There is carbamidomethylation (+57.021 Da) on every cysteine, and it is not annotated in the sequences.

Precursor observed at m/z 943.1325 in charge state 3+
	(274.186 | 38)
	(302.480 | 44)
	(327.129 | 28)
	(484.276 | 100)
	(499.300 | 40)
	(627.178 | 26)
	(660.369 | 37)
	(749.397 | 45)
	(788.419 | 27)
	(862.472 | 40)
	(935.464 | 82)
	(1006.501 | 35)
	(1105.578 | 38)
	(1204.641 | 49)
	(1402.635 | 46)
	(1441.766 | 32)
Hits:
1. LGLHAADAIVDGAWGQM(ox)VAM(ox)QGTDIVR - good, 90%
Modified residues: oxidation on M17 and oxidation on M20; Formula: C121H195N35O39S2; Monoisotopic mass: 2826.3793 Da; Bond coverage: 9 of 26; From protein: 6-phosphofructokinase (NMQ05_10515, A0ACD4B289); Order not fixed by the main ion series: L1-A8, V10-A13, W14-M17, G22-I25, V26-R27
Fragment matches:
- 274.19: y2
- 660.37: y6
- 749.40: b8
- 788.42: y7
- 862.47: b9
- 935.46: y8
- 1006.50: y9
- 1105.58: y10
- 1204.64: b13

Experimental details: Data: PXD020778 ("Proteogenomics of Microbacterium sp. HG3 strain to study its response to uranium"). The sample was taken from Microbacterium sp. Experimental condition: strain: HG3. The digesting enzyme was trypsin. The measurements were made on Q Exactive HF.